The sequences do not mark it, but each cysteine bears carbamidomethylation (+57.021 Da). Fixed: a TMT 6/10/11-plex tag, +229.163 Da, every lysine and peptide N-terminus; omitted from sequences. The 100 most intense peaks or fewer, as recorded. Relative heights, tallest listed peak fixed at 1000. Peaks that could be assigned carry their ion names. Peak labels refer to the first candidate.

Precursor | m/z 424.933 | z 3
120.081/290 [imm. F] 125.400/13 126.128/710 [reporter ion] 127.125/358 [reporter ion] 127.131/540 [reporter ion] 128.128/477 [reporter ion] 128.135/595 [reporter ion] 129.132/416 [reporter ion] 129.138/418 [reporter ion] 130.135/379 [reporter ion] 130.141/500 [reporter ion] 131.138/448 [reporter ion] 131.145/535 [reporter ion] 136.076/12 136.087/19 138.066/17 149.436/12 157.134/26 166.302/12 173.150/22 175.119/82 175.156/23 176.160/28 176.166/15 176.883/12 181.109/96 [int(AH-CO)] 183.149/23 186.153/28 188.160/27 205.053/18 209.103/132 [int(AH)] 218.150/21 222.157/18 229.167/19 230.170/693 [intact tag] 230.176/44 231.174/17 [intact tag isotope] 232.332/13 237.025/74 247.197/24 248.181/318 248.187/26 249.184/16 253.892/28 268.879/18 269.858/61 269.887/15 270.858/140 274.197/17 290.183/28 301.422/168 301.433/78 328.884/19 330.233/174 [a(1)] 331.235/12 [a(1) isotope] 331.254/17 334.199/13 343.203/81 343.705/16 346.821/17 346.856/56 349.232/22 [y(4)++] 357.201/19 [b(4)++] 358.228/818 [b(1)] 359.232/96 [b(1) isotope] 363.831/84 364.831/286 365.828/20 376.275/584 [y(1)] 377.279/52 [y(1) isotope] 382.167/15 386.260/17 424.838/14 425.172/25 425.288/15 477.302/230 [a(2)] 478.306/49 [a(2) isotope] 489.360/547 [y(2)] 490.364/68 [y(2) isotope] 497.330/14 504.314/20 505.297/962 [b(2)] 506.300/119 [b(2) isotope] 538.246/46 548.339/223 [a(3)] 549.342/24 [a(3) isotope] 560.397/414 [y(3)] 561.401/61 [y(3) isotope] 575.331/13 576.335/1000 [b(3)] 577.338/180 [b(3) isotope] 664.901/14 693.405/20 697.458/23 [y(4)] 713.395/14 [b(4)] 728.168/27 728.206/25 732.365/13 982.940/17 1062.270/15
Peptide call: QFAHALK
Estimated confidence: confident
Theoretical neutral mass: 1271.7756 Da | Observed mass: 1271.777 Da | Residues the ladder does not order: none

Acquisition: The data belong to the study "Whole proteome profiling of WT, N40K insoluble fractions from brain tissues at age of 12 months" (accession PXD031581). Species sampled: Mus musculus. The sample: run type: fraction series; material: hippocampus; time: 12 months of age; extract: RIPA-insoluble fraction (8 M urea, 2% SDS); tmt mix: wild type and N40K transgenic; fraction: 25. Peptides were produced with trypsin as the protease. Acquired on Q Exactive HF with HCD.